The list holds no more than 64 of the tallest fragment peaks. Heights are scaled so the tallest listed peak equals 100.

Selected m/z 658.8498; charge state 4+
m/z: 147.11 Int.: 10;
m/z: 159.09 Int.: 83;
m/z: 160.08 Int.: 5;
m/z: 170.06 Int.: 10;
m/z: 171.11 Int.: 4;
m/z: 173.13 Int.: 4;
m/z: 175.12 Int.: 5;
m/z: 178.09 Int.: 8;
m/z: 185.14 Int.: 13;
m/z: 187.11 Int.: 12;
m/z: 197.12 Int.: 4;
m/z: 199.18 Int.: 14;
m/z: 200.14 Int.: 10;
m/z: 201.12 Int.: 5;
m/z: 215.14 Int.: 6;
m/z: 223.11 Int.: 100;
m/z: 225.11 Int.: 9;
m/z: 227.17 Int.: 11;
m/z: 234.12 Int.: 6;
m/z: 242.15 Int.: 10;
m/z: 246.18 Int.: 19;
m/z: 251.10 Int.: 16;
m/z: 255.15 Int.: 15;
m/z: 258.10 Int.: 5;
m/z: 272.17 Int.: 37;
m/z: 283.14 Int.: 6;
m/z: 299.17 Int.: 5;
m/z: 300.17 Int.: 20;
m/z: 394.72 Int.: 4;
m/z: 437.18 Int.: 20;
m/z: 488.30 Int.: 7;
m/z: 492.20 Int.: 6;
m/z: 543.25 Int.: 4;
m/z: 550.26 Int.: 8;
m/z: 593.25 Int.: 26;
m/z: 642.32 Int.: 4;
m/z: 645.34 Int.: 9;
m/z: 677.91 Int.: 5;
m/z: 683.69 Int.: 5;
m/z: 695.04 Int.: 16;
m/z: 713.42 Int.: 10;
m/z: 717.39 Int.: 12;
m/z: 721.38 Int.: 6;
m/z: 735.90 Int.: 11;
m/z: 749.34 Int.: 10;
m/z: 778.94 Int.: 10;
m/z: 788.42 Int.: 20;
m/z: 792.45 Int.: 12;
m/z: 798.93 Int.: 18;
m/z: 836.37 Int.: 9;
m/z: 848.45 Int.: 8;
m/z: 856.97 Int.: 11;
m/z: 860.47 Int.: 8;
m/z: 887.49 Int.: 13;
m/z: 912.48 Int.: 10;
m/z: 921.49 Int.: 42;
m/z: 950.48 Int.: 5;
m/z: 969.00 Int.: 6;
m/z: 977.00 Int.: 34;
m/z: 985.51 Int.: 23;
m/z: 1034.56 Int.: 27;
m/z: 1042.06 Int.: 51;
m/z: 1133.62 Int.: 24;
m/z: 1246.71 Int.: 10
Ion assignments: 147.11: y1 +K, 246.18: y2 +V, 488.30: y4 +LE, 788.42: y6 +HY, 394.72: y6²⁺, 887.49: y7 +V, 1034.56: y8 +F, 1133.62: y9 +V, 1246.71: y10 +I, 735.90: y12²⁺ +SH, 792.45: y13²⁺ +L, 856.97: y14²⁺ +E, 921.49: y15²⁺ +E, 985.51: y16²⁺ +Q, 1042.06: y17²⁺ +L, 695.04: y17³⁺, 251.10: b2 +SY, 437.18: b3 +W, 550.26: b4 +L, 848.45: y14-NH3²⁺, 912.48: y15-H2O²⁺, 977.00: y16-NH3²⁺, 645.34: b5-H2O, 223.11: a2, 173.13: internal LS-CO, 201.12: internal LS, 242.15: internal LQ, 258.10: internal QE, 272.17: internal WL-CO, 300.17: internal WL, 159.09: W immonium
Possible peptides:
* SYWLLQEELSHIVFVHYLEVK, 0.99
Mods: none | Theoretical neutral mass: 2631.3737 Da | Intensity explained: 70% | Observed mass: 2631.370 Da | Stretches of unproven order: S1-Y2, S10-H11, H16-Y17, L18-E19

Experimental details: Sample organism: Arabidopsis thaliana. Recorded for this sample: strain: PSB-D; material: cell suspension culture. For digestion, trypsin was used. Source instrument: Q Exactive.